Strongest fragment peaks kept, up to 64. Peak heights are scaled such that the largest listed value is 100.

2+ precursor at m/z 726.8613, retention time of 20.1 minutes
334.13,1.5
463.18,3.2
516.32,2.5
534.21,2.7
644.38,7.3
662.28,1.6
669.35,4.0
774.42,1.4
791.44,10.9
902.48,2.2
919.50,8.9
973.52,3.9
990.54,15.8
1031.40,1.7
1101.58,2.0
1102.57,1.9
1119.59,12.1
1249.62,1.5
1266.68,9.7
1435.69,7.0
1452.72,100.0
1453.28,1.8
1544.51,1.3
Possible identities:
1) DAFEAQFQKNVR: 99%
Formula: C64H97N19O20; Backbone bonds with an ion: 7 of 11; Protein match: Mitotic checkpoint serine/threonine-protein kinase BUB1 (BUB1, O43683); Location: 498-509; Protein's organism: Homo sapiens; Precursor neutral mass: 1451.708 Da; Order not shown by the fragments: A2-F3, K9-R12
Labelled peaks:
334.13	b3
463.18	b4
516.32	y4
534.21	b5
644.38	y5
662.28	b6
669.35	y11²⁺
774.42	y6-NH3
791.44	y6
902.48	y7-NH3
919.50	y7
973.52	y8-NH3
990.54	y8
1101.58	y9-H2O
1102.57	y9-NH3
1119.59	y9
1249.62	y10-NH3
1452.72	precursor

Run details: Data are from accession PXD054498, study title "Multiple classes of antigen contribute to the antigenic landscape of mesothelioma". Species of origin: Homo sapiens. Sample conditions: material: pleural effusion cells; clinical group: epithelioid malignant pleural mesothelioma; extract: HLA class I peptides (W6/32 immunoprecipitation). Protease treatment was omitted before the peptides were measured. MS instrument: Bruker Daltonics timsTOF series.